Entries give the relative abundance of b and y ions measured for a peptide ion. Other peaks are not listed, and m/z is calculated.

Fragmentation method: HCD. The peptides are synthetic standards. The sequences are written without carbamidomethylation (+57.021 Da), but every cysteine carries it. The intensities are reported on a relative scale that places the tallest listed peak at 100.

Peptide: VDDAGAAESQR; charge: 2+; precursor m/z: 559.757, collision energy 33
718.348  100.0 (y7),
590.289  55.0 (y5),
904.412  49.0 (y9),
330.130  44.0 (b3),
789.385  35.0 (y8),
1019.439  30.0 (y10),
661.326  26.0 (y6),
215.103  24.0 (b2),
519.252  22.0 (y4),
390.210  18.0 (y3),
175.119  5.0 (y1),
401.167  4.0 (b4),
303.178  3.0 (y2),
458.188  2.0 (b5),
529.225  2.0 (b6)

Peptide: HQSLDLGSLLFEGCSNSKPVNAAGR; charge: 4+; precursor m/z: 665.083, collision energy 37
684.379  100.0 (y7),
659.320  37.0 (y13++),
797.376  33.0 (y15++),
838.405  27.0 (b8),
581.268  26.0 (b5),
723.841  18.0 (y14++),
951.489  16.0 (b9),
175.119  15.0 (y1),
899.506  12.0 (y9),
694.352  11.0 (b6),
751.373  11.0 (b7),
812.474  11.0 (y8),
266.125  10.0 (b2),
1013.549  10.0 (y10),
1100.581  10.0 (y11),
303.178  8.0 (y3),
488.258  8.0 (y5),
550.794  8.0 (y11++),
466.241  4.0 (b4),
853.918  4.0 (y16++),
232.140  3.0 (y2),
507.278  3.0 (y10++),
630.809  3.0 (y12++),
347.680  2.0 (b6++)

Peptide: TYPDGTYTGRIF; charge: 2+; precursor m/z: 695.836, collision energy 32
1126.553  100.0 (y10),
914.473  84.0 (y8),
1029.500  67.0 (y9),
563.780  64.0 (y10++),
756.404  47.0 (y6),
593.341  35.0 (y5),
492.293  15.0 (y4),
857.452  15.0 (y7),
265.118  12.0 (b2),
166.086  6.0 (y1),
534.219  3.0 (b5),
645.312  3.0 (y11++),
635.267  2.0 (b6),
279.170  1.0 (y2),
435.271  1.0 (y3)